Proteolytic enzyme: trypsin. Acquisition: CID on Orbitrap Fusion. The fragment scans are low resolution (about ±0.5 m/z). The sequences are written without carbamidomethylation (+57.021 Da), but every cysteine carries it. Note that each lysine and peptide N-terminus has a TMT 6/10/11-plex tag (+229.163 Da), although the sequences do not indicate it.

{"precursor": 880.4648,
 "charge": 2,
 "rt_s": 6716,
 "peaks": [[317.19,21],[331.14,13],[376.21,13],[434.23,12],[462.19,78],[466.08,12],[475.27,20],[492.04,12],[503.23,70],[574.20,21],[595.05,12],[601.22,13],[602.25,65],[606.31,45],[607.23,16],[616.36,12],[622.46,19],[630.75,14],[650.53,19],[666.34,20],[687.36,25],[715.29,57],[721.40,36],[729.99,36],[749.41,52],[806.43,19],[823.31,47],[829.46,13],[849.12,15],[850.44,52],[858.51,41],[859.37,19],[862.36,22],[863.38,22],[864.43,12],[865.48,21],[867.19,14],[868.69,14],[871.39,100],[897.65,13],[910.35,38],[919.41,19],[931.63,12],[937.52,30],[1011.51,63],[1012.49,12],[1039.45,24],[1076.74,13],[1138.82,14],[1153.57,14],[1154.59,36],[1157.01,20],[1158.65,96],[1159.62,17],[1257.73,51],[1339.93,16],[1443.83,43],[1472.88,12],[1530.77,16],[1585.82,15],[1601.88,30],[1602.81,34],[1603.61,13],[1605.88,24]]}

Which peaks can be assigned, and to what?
{"823.31": "y7", "910.35": "y8", "1011.51": "y9", "1158.65": "y10", "1257.73": "y11", "1443.83": "y12", "317.19": "b1", "503.23": "b2", "602.25": "b3", "749.41": "b4", "850.44": "b5", "937.52": "b6", "1472.88": "b11", "1585.82": "b12", "434.23": "y3-17", "806.43": "y7-17", "919.41": "b6-18", "475.27": "a2", "574.20": "a3", "721.40": "a4", "871.39": "precursor-18^2", "1012.49": "y9 M+1", "1159.62": "y10 M+1"}

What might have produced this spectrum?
{"SWVFTSPSSTYIR": "high"}

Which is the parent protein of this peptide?
Uncharacterized protein (PAPYR_8391, A0ABQ8UEX9), residues 578 to 590.

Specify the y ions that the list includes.
y7, y8, y9, y10, y11 and y12.

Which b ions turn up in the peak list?
b1, b2, b3, b4, b5, b6, b11 and b12.

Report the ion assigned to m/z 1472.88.
m/z 1472.88: b11, the first 11 residues (SWVFTSPSSTY), charge 1+.